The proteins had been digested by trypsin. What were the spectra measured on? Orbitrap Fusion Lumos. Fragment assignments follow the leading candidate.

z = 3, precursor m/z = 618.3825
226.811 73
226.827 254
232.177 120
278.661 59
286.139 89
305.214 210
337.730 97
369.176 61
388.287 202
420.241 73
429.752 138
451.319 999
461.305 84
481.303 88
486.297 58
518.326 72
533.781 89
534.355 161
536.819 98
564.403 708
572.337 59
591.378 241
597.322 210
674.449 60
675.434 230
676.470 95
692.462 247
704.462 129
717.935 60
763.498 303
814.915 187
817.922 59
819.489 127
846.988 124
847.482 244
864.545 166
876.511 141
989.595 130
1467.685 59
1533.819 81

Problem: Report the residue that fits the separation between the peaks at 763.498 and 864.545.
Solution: The gap equals 101.047 and corresponds to threonine (T), which has a residue mass of 101.048.

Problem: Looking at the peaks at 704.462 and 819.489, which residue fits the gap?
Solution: The step is 115.027; aspartate (D) has residue mass 115.027 and matches it.

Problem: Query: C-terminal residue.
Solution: K (lysine).

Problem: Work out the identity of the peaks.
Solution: 451.319 [y1 +K[TMTpro]]; 564.403 [y2 +L]; 692.462 [y3 +Q]; 763.498 [y4 +A]; 864.545 [y5 +T]; 534.355 [b2 +TK[TMTpro]]; 591.378 [b3 +G]; 704.462 [b4 +I]; 819.489 [b5 +D]; 876.511 [b6 +G]; 989.595 [b7 +L]; 674.449 [y3-H2O]; 675.434 [y3-NH3]; 429.752 [b6-H2O++]; 486.297 [b7-H2O++]; 536.819 [b8-H2O++]; 572.337 [b9-H2O++]; 676.470 [a4]; 286.139 [GID internal]; 305.214 [whole tag]

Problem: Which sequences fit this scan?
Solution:
1. TK[TMTpro]GIDGLTAQLK[TMTpro]	0.99